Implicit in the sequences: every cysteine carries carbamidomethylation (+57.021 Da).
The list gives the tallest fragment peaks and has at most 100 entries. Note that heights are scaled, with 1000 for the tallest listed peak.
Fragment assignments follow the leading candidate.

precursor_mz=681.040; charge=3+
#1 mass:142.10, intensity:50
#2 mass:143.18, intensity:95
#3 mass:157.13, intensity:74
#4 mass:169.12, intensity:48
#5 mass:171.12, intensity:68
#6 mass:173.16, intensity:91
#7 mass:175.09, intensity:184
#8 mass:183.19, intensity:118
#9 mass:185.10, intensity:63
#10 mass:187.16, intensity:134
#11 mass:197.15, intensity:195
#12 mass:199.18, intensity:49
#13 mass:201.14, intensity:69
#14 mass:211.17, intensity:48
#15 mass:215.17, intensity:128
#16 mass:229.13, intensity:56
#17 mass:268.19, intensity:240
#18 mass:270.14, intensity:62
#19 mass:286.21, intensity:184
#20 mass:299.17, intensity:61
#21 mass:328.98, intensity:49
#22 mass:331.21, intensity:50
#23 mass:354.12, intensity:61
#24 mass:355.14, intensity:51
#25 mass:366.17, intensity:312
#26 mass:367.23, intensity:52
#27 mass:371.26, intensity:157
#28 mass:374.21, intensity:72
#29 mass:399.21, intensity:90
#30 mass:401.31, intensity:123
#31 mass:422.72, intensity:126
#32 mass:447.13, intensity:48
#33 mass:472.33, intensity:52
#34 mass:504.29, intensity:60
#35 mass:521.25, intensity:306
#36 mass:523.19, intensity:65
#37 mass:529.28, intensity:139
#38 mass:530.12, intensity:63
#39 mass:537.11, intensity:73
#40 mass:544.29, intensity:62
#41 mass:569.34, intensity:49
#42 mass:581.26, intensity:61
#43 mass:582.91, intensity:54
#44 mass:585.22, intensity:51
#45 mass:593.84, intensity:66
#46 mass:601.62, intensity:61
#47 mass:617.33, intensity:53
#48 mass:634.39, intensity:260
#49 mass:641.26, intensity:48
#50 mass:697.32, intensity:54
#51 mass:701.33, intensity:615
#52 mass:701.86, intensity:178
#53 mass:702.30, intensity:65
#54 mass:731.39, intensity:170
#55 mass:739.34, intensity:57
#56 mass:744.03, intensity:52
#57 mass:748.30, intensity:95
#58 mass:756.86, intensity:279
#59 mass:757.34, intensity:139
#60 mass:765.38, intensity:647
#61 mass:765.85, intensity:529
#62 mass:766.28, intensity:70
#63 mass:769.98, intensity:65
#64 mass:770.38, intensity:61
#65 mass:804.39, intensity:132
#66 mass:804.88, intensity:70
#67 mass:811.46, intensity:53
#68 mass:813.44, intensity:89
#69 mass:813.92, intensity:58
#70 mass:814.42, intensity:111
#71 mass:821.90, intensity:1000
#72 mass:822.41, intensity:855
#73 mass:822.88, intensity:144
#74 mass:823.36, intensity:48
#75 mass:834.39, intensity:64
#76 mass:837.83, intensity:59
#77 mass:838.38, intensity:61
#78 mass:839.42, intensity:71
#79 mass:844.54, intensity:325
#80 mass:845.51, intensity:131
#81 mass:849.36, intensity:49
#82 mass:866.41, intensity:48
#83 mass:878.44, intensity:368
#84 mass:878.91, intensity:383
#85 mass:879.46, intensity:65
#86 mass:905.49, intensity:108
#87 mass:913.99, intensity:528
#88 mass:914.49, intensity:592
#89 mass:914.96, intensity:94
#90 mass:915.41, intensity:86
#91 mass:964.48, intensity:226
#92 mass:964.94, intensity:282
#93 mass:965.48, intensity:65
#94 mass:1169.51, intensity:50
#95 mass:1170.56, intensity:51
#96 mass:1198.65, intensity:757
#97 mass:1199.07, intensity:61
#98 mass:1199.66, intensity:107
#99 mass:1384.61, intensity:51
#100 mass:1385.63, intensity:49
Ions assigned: y1 +R = 175.09; y3 +IL = 401.31; y9++ = 593.84; y11++ +SQ = 701.33; y12++ +Q = 765.38; y13++ +L = 821.90; y14++ +I = 878.91; y15++ +A = 914.49; y16++ +T = 964.94; b2 +IT = 215.17; b3 +A = 286.21; b4 +I = 399.21; y1-H2O = 157.13; b2-H2O = 197.15; b3-H2O = 268.19; a2 = 187.16; a4 = 371.26
Ranked matches:
1. ITAILQSQNEQEREILR - firm
Explained intensity: 34% | Backbone bonds with an ion: 9 of 16 | From protein: Valine--tRNA ligase (valS, Q10YZ0) | Protein positions: 781-797 | Measured neutral mass: 2040.098 Da

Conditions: Organism: Trichodesmium erythraeum IMS101. Conditions of this sample: strain: IMS101. The peptides result from digestion with trypsin. Spectrometer: Orbitrap Fusion. Fragments were measured at unit resolution, so match them within 0.5 m/z.